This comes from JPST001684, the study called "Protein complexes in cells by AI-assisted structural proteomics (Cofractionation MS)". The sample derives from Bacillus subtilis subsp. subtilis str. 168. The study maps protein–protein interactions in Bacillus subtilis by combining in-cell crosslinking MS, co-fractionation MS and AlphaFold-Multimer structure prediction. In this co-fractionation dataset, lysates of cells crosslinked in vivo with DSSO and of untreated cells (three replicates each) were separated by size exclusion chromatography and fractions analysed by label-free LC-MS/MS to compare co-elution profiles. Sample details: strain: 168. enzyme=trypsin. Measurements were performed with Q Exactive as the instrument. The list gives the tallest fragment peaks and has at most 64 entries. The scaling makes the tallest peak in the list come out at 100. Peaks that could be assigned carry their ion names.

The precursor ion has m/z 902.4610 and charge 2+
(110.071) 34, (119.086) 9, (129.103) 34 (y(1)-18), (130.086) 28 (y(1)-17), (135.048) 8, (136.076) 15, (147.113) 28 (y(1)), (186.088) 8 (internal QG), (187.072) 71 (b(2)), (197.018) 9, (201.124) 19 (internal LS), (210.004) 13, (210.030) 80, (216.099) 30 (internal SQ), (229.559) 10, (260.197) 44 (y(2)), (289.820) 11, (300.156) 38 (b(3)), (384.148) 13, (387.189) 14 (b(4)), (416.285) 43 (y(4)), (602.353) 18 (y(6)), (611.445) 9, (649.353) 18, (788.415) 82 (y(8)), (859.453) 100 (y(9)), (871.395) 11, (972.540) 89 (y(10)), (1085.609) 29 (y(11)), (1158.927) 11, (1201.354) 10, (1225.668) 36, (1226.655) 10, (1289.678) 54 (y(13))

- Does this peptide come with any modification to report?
  Yes, record oxidation on M7.

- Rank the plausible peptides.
  GELSQGM[Oxidation]ILAGEADGVLK
Conf.: very strong

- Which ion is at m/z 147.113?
  The ion observed at m/z 147.113 is y(1). It represents the last residue (K), charge 1+.